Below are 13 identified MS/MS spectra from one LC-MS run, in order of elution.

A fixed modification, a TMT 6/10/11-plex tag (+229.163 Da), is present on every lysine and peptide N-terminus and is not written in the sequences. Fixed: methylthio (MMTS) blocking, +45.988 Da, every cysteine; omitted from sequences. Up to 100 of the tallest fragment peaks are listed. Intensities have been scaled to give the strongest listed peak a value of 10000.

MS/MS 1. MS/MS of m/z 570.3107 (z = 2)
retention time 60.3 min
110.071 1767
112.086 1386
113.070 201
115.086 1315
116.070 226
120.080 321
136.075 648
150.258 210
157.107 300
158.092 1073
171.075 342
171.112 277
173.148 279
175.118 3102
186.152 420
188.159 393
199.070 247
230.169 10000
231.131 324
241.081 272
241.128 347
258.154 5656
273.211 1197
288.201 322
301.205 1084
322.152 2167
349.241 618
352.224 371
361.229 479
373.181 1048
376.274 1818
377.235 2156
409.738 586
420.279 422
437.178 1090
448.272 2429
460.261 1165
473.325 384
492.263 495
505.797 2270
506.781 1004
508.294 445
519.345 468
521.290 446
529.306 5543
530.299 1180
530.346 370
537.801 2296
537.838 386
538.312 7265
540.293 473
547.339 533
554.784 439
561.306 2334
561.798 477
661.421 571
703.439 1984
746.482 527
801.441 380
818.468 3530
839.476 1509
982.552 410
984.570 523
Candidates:
#1 FAVRDM[Oxidation]R, probability 0.99
Explained intensity: 60%
What each peak is:
- 112.086: R-NH3 immonium
- 120.080: F immonium
- 157.107: y1-H2O
- 158.092: y1-NH3
- 175.118: y1
- 230.169: whole tag
- 258.154: y2-CH4SO
- 322.152: y2
- 349.241: a1
- 352.224: b4^2
- 373.181: y3-CH4SO
- 377.235: b1
- 409.738: b5^2
- 420.279: a2
- 437.178: y3
- 448.272: b2
- 519.345: a3
- 538.312: parent-CH4SO^2
- 547.339: b3
- 561.306: parent-H2O^2
- 561.798: parent-NH3^2
- 703.439: b4
- 801.441: b5-NH3
- 818.468: b5

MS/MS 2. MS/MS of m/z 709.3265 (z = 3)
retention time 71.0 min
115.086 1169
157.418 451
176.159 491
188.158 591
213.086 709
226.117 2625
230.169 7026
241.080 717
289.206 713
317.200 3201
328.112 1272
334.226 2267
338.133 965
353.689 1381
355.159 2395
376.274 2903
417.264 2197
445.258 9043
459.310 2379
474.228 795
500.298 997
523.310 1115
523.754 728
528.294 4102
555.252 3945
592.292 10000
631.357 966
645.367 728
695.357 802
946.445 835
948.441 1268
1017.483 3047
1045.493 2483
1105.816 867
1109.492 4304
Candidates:
#1 SQM[Oxidation]PQEAPDDSGDM[Oxidation]K, probability 0.99
Explained intensity: 85%
What each peak is:
- 213.086: internal PD
- 226.117: internal PQ
- 230.169: whole tag
- 289.206: a1
- 317.200: b1
- 328.112: internal PDD
- 355.159: internal PQE
- 376.274: y1
- 417.264: a2
- 445.258: b2
- 459.310: y2-CH4SO
- 523.310: y2
- 528.294: b3-CH4SO
- 555.252: y8^2
- 592.292: b3
- 631.357: y4-CH4SO
- 695.357: y4
- 946.445: b6
- 948.441: y7-CH4SO
- 1017.483: b7
- 1045.493: y8-CH4SO
- 1109.492: y8

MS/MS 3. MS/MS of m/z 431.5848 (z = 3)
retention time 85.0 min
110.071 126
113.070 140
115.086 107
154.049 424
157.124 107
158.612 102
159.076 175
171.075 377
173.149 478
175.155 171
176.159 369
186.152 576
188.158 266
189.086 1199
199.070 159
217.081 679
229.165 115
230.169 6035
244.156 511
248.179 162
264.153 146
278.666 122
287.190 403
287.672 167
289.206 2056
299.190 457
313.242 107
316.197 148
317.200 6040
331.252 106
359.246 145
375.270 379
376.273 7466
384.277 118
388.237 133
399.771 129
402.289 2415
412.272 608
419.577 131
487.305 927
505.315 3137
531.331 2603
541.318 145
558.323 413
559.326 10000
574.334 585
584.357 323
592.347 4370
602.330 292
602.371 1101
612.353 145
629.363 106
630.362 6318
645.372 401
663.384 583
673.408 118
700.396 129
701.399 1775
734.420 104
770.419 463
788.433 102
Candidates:
#1 SLEAASEK, probability 0.99
Explained intensity: 89%
What each peak is:
- 159.076: internal AS
- 189.086: internal SE-CO
- 199.070: internal SE-H2O
- 217.081: internal SE
- 230.169: whole tag
- 244.156: y2-H2O^2
- 287.672: y3-H2O^2
- 289.206: a1
- 317.200: b1
- 359.246: y1-NH3
- 376.273: y1
- 402.289: a2
- 412.272: b2-H2O
- 487.305: y2-H2O
- 505.315: y2
- 531.331: a3
- 541.318: b3-H2O
- 559.326: b3
- 574.334: y3-H2O
- 592.347: y3
- 602.371: a4
- 612.353: b4-H2O
- 630.362: b4
- 645.372: y4-H2O
- 663.384: y4
- 673.408: a5
- 701.399: b5
- 734.420: y5
- 770.419: b6-H2O
- 788.433: b6

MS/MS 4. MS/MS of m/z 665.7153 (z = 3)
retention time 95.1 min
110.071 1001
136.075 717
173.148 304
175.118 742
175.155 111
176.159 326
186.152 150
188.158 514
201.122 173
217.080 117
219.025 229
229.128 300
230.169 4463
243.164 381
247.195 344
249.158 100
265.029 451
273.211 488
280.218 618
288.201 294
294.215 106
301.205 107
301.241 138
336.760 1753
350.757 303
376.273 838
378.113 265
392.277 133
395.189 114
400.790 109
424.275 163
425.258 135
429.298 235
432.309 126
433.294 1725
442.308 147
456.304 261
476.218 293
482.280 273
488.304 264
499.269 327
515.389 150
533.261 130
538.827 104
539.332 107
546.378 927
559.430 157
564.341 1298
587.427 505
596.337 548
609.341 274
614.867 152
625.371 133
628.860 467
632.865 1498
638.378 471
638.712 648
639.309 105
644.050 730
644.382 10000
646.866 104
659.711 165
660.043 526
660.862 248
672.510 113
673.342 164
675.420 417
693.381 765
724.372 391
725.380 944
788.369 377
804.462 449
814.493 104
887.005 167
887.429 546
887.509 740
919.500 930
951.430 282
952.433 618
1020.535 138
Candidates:
#1 KIM[Oxidation]QTDEEIGK, probability 0.99
Explained intensity: 50%
What each peak is:
- 230.169: whole tag
- 294.215: b1^2
- 350.757: b2^2
- 376.273: y1
- 424.275: b3^2
- 433.294: y2
- 488.304: b4^2
- 538.827: b5^2
- 539.332: b5^2 isotope
- 546.378: y3
- 559.430: a1
- 587.427: b1
- 596.337: b6^2
- 639.309: y9-H2O^2
- 644.382: parent-CH4SO^3
- 659.711: parent-H2O^3
- 660.043: parent-NH3^3
- 660.862: b7^2
- 672.510: a2
- 675.420: y4
- 725.380: b8^2
- 804.462: y5
- 1020.535: y7

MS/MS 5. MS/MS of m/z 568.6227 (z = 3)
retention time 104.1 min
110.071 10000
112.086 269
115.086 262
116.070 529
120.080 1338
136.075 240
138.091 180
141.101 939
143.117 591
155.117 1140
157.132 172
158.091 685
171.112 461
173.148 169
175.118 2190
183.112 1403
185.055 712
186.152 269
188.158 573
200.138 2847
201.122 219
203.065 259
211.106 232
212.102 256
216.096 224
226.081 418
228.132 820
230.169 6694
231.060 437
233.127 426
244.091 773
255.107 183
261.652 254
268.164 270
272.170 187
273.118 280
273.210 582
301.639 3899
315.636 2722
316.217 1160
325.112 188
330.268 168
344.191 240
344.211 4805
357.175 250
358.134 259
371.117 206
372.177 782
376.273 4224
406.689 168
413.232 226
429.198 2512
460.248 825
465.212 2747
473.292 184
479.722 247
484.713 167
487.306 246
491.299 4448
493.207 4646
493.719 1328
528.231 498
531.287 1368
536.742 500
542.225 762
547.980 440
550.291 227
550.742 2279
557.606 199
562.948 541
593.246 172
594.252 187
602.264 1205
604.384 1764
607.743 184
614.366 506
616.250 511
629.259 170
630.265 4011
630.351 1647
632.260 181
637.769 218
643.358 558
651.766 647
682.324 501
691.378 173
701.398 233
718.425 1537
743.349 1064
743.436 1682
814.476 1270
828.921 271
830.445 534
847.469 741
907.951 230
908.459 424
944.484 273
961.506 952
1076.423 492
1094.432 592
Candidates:
#1 NCHLNENIDK, probability 0.99
Explained intensity: 65%
What each peak is:
- 110.071: H immonium
- 200.138: internal LN-CO
- 216.096: internal NE-CO
- 226.081: internal NE-H2O
- 228.132: internal LN
- 230.169: whole tag
- 244.091: internal NE
- 315.636: b3^2
- 316.217: a1
- 344.211: b1
- 357.175: internal LNE
- 358.134: internal NEN
- 372.177: b4^2
- 376.273: y1
- 429.198: b5^2
- 465.212: a2
- 473.292: y2-H2O
- 484.713: b6-H2O^2
- 491.299: y2
- 493.207: b2
- 493.719: b6^2
- 542.225: b7-NH3^2
- 550.742: b7^2
- 562.948: parent-NH3^3
- 602.264: a3
- 604.384: y3
- 630.265: b3
- 701.398: y4-NH3
- 718.425: y4
- 743.349: b4
- 830.445: y5-NH3
- 847.469: y5
- 944.484: y6-NH3
- 961.506: y6

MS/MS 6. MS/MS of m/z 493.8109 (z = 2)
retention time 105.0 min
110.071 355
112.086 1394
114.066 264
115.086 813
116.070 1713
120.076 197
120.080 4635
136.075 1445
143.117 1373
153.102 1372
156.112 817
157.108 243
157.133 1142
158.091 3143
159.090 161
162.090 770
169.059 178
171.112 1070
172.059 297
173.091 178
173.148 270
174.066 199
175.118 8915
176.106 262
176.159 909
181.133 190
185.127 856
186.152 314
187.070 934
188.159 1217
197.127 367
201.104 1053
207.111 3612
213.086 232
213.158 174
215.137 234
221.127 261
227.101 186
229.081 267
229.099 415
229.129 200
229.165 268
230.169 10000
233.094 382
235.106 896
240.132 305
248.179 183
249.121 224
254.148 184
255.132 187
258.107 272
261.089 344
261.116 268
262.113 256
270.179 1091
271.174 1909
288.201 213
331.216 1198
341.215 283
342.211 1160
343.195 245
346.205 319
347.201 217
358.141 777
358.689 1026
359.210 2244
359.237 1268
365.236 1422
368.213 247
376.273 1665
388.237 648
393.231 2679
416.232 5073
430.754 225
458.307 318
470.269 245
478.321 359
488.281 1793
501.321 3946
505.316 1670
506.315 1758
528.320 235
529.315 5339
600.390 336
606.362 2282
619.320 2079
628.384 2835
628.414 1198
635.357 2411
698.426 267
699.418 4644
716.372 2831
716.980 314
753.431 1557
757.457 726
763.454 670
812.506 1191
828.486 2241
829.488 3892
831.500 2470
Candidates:
#1 EGIVALR, probability 0.98
Explained intensity: 46%
What each peak is:
- 112.086: R-NH3 immonium
- 157.108: y1-H2O
- 158.091: y1-NH3
- 175.118: y1
- 230.169: whole tag
- 270.179: internal GIV
- 271.174: y2-NH3
- 288.201: y2
- 331.216: a1
- 341.215: internal GIVA
- 342.211: y3-NH3
- 359.210: b1
- 359.237: y3
- 388.237: a2
- 416.232: b2
- 458.307: y4
- 501.321: a3
- 529.315: b3
- 600.390: a4
- 628.384: b4
- 628.414: y6
- 699.418: b5
- 812.506: b6

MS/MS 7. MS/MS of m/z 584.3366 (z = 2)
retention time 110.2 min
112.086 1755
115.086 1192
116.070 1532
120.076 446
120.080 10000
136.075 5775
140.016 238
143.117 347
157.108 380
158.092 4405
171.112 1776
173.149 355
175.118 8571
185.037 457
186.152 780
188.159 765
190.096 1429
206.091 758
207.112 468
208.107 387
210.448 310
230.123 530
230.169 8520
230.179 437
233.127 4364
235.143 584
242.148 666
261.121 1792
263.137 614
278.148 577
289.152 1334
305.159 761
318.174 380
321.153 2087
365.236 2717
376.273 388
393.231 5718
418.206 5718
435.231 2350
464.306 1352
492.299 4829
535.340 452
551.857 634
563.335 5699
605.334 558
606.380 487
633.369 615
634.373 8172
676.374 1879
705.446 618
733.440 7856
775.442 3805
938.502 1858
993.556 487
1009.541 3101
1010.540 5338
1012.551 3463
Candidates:
#1 YVAAVPYR, probability 0.99
Explained intensity: 70%; Organism: Rattus norvegicus
What each peak is:
- 112.086: R-NH3 immonium
- 136.075: Y immonium
- 143.117: internal VA-CO
- 157.108: y1-H2O
- 158.092: y1-NH3
- 171.112: internal VA
- 175.118: y1
- 230.169: whole tag
- 233.127: internal PY-CO
- 242.148: internal VAA
- 261.121: internal PY
- 321.153: y2-NH3
- 365.236: a1
- 393.231: b1
- 418.206: y3-NH3
- 435.231: y3
- 464.306: a2
- 492.299: b2
- 535.340: a3
- 563.335: b3
- 605.334: y5
- 606.380: a4
- 634.373: b4
- 676.374: y6
- 705.446: a5
- 733.440: b5
- 775.442: y7
- 993.556: b7

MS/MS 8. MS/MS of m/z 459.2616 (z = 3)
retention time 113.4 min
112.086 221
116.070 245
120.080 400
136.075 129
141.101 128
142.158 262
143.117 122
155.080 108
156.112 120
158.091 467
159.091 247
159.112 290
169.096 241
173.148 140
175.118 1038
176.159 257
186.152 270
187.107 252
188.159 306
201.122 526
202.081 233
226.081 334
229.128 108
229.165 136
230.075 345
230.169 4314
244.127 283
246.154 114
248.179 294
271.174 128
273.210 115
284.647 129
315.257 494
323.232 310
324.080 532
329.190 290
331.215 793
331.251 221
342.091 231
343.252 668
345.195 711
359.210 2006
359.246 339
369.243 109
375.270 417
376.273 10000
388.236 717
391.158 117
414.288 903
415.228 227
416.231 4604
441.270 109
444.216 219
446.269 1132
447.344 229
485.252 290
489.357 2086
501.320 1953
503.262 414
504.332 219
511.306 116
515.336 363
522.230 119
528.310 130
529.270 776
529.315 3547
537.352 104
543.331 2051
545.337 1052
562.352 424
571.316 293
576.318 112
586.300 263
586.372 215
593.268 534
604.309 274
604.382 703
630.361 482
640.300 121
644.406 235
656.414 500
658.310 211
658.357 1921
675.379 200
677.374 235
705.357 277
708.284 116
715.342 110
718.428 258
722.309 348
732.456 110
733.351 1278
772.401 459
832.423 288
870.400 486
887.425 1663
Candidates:
#1 EGLENDLK, probability 0.99
Explained intensity: 59%; Organism: Rattus norvegicus
What each peak is:
- 202.081: internal ND-CO
- 230.075: internal ND
- 230.169: whole tag
- 331.215: a1
- 359.210: b1
- 359.246: y1-NH3
- 376.273: y1
- 388.236: a2
- 415.228: y5-H2O^2
- 416.231: b2
- 489.357: y2
- 501.320: a3
- 511.306: b3-H2O
- 529.315: b3
- 586.372: y3-H2O
- 604.382: y3
- 630.361: a4
- 658.357: b4
- 718.428: y4
- 772.401: b5
- 870.400: b6-NH3
- 887.425: b6

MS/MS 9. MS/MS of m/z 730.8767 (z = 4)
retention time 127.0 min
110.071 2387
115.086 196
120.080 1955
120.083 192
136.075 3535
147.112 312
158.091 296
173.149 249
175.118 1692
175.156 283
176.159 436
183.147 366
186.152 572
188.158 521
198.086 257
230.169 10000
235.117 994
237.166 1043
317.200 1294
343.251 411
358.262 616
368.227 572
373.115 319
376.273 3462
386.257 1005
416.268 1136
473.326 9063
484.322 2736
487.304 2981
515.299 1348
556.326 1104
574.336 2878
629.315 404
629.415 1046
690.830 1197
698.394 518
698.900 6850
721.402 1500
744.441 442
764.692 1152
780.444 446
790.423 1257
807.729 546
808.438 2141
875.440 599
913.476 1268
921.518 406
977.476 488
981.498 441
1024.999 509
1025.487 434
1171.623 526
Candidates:
#1 SVASFSIYSPHTGHQGYQDGVPK, probability 0.99
Explained intensity: 69%
What each peak is:
- 110.071: H immonium
- 120.080: F immonium
- 136.075: Y immonium
- 230.169: whole tag
- 235.117: internal PH
- 237.166: y2^2
- 317.200: b1
- 358.262: y1-H2O
- 376.273: y1
- 416.268: b2
- 473.326: y2
- 487.304: b3
- 556.326: b4-H2O
- 574.336: b4
- 629.315: b16^3
- 629.415: y4
- 721.402: b5
- 744.441: y5
- 764.692: b19^3
- 780.444: a6
- 790.423: b6-H2O
- 808.438: b6
- 875.440: y14^2
- 921.518: b7
- 1024.999: b17^2

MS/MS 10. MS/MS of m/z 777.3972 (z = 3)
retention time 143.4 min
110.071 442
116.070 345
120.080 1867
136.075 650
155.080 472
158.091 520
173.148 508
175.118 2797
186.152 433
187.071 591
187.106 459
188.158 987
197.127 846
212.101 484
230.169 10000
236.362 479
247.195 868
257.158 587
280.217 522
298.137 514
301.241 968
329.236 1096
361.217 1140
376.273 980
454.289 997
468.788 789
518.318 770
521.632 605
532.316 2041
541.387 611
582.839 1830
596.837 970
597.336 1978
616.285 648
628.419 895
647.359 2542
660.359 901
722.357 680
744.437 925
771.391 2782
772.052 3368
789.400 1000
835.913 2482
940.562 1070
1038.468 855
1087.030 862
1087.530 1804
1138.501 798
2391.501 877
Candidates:
#1 KFSNQETCVEIGESVR, probability 0.90
Explained intensity: 48%
What each peak is:
- 120.080: F immonium
- 158.091: y1-NH3
- 175.118: y1
- 230.169: whole tag
- 257.158: y2-NH3
- 361.217: y3
- 532.316: b5^2
- 596.837: b6^2
- 647.359: b7^2
- 660.359: y6
- 771.391: b9^2
- 789.400: y7
- 835.913: b10^2

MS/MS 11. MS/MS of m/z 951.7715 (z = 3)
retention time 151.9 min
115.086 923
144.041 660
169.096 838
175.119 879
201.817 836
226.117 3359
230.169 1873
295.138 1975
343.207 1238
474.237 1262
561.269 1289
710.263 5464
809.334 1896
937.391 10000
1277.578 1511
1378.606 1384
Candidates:
#1 EDSCVQPQSLLTSQENNSTSSPAR, probability 0.90
Explained intensity: 88%
What each peak is:
- 169.096: internal PA
- 175.119: y1
- 226.117: internal QP
- 230.169: whole tag
- 343.207: y3
- 474.237: b2
- 561.269: b3
- 710.263: b4
- 809.334: b5
- 937.391: b6
- 1277.578: y12
- 1378.606: y13

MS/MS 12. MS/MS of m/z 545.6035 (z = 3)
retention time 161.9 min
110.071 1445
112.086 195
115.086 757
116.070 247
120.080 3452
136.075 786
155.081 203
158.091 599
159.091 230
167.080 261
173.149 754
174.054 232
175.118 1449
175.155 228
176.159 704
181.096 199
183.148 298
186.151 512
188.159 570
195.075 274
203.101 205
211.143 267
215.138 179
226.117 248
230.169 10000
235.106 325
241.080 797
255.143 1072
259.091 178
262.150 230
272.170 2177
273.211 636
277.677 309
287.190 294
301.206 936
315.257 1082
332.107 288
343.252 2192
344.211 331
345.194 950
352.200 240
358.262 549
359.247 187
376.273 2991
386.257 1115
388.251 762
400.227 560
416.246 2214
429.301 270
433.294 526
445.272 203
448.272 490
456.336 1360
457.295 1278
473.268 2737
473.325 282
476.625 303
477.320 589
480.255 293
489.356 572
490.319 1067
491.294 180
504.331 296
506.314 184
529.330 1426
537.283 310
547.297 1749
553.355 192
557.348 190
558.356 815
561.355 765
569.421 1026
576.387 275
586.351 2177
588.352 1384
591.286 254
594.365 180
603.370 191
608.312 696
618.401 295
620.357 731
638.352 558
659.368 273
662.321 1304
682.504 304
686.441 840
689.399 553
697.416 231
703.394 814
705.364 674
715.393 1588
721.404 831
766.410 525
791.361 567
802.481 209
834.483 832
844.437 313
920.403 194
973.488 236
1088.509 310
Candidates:
#1 WGLEEEDFQPR, probability 0.99
Explained intensity: 44%; Organism: Rattus norvegicus
What each peak is:
- 112.086: R-NH3 immonium
- 120.080: F immonium
- 158.091: y1-NH3
- 159.091: W immonium
- 175.118: y1
- 230.169: whole tag
- 255.143: y2-NH3
- 272.170: y2
- 388.251: a1
- 400.227: y3
- 416.246: b1
- 445.272: a2
- 473.268: b2
- 547.297: y4
- 558.356: a3
- 586.351: b3
- 662.321: y5
- 715.393: b4
- 791.361: y6
- 844.437: b5
- 920.403: y7
- 1088.509: b7

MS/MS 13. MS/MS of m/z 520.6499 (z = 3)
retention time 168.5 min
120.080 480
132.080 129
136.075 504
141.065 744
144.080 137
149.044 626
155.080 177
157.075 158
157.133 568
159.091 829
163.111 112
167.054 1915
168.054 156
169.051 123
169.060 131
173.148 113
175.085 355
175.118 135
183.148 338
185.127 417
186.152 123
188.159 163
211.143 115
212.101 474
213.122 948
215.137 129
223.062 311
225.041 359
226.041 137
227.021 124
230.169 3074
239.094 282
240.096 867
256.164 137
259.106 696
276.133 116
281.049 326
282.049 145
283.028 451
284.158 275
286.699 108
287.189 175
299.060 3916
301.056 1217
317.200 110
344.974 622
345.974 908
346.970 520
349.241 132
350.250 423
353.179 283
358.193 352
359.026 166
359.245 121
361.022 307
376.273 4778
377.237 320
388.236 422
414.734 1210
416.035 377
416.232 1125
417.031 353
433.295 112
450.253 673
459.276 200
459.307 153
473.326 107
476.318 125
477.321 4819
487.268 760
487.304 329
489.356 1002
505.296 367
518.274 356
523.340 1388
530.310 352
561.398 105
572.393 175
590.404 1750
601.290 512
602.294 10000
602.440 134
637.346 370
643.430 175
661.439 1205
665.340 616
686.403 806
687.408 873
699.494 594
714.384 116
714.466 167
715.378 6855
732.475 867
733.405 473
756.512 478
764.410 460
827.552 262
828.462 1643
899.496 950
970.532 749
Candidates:
#1 GEADILAALTK, probability 0.99
Explained intensity: 55%
What each peak is:
- 157.133: internal LA-CO
- 185.127: internal LA
- 215.137: internal LT
- 230.169: whole tag
- 256.164: internal LAA
- 286.699: y3-H2O^2
- 287.189: b1
- 359.245: y1-NH3
- 376.273: y1
- 388.236: a2
- 416.232: b2
- 459.276: a3
- 459.307: y2-H2O
- 477.321: y2
- 487.268: b3
- 572.393: y3-H2O
- 590.404: y3
- 602.294: b4
- 643.430: y4-H2O
- 661.439: y4
- 714.466: y5-H2O
- 715.378: b5
- 732.475: y5
- 827.552: y6-H2O
- 828.462: b6
- 899.496: b7
- 970.532: b8

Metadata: Organisms in this study: Mus musculus and Rattus norvegicus. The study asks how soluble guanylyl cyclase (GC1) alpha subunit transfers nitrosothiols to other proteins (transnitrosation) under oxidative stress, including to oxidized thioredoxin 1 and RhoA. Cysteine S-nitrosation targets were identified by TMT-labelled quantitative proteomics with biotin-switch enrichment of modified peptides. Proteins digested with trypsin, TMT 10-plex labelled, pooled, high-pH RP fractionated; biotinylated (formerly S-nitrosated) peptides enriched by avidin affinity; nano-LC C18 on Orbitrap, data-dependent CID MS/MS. Proteins were subjected to digestion with trypsin. Data acquired on Q Exactive HF.